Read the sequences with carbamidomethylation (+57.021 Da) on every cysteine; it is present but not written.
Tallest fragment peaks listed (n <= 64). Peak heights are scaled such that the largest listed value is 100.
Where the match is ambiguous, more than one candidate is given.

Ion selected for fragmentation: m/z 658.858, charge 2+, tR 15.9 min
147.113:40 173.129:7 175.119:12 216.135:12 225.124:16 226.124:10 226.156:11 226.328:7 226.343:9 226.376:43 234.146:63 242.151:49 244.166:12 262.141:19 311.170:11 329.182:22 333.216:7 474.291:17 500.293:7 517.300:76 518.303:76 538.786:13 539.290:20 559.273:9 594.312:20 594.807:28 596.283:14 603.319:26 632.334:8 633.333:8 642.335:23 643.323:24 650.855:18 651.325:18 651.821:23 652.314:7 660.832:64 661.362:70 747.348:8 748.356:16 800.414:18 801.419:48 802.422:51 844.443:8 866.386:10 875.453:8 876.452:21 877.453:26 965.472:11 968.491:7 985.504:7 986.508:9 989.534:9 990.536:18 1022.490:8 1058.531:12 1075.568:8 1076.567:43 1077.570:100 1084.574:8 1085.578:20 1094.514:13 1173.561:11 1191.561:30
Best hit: IQSLKDDPSVSK (99%)
PTMs: none
Elemental formula: C56H97N15O21
Calculated mass: 1315.6983 Da
Intensity explained: 25%
Organism: Staphylococcus aureus
Stretches of unproven order: I1-Q2, P8-S9
Peak annotations: 147.113 y1, 216.135 y2-18, 225.124 b2-17, 234.146 y2, 242.151 b2, 311.170 b3-18, 329.182 b3, 333.216 y3, 517.300 y5, 632.334 y6, 747.348 y7, 800.414 b7, 875.453 y8, 1058.531 y10-17, 1075.568 y10

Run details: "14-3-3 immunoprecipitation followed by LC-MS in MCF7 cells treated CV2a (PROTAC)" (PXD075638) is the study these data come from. The sample was obtained from Homo sapiens. Sample details: strain: MCF7; material: cells; extract: pan-14-3-3 immunoprecipitation. Proteolysis was carried out with trypsin. The spectra come from Orbitrap Exploris 480, and fragmentation was by HCD.